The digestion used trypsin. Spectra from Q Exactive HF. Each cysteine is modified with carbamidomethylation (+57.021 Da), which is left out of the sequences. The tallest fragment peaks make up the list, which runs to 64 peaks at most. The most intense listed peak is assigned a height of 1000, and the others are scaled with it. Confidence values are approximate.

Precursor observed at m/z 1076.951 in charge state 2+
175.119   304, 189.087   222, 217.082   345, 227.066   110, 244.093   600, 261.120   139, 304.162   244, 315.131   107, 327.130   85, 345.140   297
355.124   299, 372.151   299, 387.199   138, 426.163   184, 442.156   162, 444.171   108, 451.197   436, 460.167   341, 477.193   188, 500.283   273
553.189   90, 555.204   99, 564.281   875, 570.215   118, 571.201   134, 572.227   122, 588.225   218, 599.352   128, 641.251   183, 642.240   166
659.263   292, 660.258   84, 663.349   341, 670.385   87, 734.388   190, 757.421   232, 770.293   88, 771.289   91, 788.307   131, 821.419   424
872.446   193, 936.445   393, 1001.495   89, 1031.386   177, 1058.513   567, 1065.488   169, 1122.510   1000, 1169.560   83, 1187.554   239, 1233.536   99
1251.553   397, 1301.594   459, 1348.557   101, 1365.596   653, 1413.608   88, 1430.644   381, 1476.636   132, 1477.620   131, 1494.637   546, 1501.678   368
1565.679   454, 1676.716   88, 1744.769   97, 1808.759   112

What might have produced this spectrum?
SEQDQAENEGEDSAVLM[Oxidation]ER
Est. probability: 99%

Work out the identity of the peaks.
175.119 y1 | 189.087 a2 | 217.082 b2 | 244.093 internal QD | 304.162 y2 | 315.131 internal DQA | 327.130 b3-H2O | 345.140 b3 | 372.151 internal QDQ | 387.199 y3-CH4SO | 442.156 b4-H2O | 444.171 internal DQAE | 451.197 y3 | 460.167 b4 | 500.283 y4-CH4SO | 564.281 y4 | 570.215 b5-H2O | 571.201 b5-NH3 | 588.225 b5 | 599.352 y5-CH4SO | 641.251 b6-H2O | 642.240 b6-NH3 | 659.263 b6 | 663.349 y5 | 670.385 y6-CH4SO | 734.388 y6 | 757.421 y7-CH4SO | 770.293 b7-H2O | 788.307 b7 | 821.419 y7 | 872.446 y8-CH4SO | 936.445 y8 | 1001.495 y9-CH4SO | 1031.386 b9 | 1058.513 y10-CH4SO | 1065.488 y9 | 1122.510 y10 | 1187.554 y11-CH4SO | 1233.536 y11-H2O | 1251.553 y11 | 1301.594 y12-CH4SO | 1348.557 y12-NH3 | 1365.596 y12 | 1430.644 y13-CH4SO | 1476.636 y13-H2O | 1477.620 y13-NH3 | 1494.637 y13 | 1501.678 y14-CH4SO | 1565.679 y14 | 1676.716 y15-NH3 | 1744.769 y16-CH4SO | 1808.759 y16

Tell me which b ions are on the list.
b2, b3, b4, b5, b6, b7 and b9.

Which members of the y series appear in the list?
y1, y2, y3, y4, y5, y6, y7, y8, y9, y10, y11, y12, y13, y14 and y16.